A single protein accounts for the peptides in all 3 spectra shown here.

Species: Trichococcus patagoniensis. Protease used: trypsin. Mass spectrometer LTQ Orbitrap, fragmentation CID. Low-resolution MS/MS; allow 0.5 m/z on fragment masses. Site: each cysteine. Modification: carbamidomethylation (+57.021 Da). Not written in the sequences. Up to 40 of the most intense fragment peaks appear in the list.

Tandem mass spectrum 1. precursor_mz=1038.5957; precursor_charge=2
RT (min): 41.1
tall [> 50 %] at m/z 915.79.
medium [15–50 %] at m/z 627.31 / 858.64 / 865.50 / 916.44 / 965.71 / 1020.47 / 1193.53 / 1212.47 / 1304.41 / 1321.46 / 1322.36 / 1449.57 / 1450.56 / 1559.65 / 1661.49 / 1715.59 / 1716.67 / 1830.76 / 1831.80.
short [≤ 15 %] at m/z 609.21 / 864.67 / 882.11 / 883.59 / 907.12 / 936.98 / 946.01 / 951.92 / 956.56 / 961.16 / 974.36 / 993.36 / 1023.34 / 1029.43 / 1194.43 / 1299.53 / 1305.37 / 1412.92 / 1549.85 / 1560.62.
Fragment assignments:
b(17) 2+	915.79
y(13)	1449.57
y(11)	1193.53
b(17)	1830.76
b(11)	1212.47
y(12)	1321.46
b(16)	1715.59
b(14)	1559.65
b(16) isotope	1716.67
y(12)-NH3	1304.41
b(6)	627.31
y(13) isotope	1450.56
y(12) isotope	1322.36
b(8)-H2O	865.50
b(17) isotope	1831.80
y(17) 2+	946.01
y(16) 2+	882.11
y(17)-H2O 2+	936.98
y(9)	993.36
p-H2O 2+	1029.43
b(12)	1299.53
y(12)-NH3 isotope	1305.37
b(14) isotope	1560.62
b(6)-H2O	609.21
Top candidate: ANKTLVKQSIESLFGVDVK
Chance of being right: 99%

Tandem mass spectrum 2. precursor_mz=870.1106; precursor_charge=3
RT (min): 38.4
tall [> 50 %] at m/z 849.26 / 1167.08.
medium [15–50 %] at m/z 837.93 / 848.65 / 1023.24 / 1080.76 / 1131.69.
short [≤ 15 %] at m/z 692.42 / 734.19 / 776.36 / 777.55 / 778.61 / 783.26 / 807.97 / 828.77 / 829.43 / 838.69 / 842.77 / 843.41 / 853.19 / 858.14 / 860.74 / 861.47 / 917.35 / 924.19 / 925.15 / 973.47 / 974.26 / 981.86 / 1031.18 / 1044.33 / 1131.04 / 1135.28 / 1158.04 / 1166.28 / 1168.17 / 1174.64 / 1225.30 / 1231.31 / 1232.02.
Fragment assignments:
b(21) 2+ or y(21) 2+	1167.08
y(18) 2+	1023.24
y(19) 2+	1080.76
y(20) 2+	1131.04
b(15) 2+	842.77
y(15) 2+	853.19
y(17) 2+	973.47
b(22) 2+	1232.02
b(19) 2+	1044.33
y(22) 2+	1231.31
b(7)	776.36
b(12) 2+	692.42
Top candidate: M(ox)EATDVIKRPIITEASMLAMDEK
Chance of being right: 99%

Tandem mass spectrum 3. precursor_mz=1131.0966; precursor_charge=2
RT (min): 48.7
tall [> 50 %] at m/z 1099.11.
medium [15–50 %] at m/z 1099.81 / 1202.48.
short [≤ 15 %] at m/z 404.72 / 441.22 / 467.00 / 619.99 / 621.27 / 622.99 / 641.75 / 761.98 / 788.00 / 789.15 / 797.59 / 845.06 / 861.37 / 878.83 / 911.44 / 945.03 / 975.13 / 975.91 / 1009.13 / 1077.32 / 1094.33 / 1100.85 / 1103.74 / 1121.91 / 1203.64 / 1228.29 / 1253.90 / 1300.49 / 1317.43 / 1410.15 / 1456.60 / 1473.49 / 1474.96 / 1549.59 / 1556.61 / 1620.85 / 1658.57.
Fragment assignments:
y(10)	1202.48
y(11)	1317.43
y(13)	1473.49
b(7)	788.00
y(6)	761.98
y(10) isotope	1203.64
b(6)-H2O	622.99
b(8)	845.06
y(11)-NH3	1300.49
b(7) isotope	789.15
p-H2O 2+	1121.91
y(7)	861.37
y(13)-NH3	1456.60
Top candidate: (pyro)-QSIESLFGVDVKNVNIM(ox)NVR
Chance of being right: 99%

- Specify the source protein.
  Large ribosomal subunit protein uL23 (rplW, A0A2T5IPA0).

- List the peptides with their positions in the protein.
  MEATDVIKRPIITEASMLAMDEK (1-23), ANKTLVKQSIESLFGVDVK (33-51), QSIESLFGVDVKNVNIMNVR (40-59).

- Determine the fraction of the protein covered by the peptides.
  50 of the 94 residues, or 53%.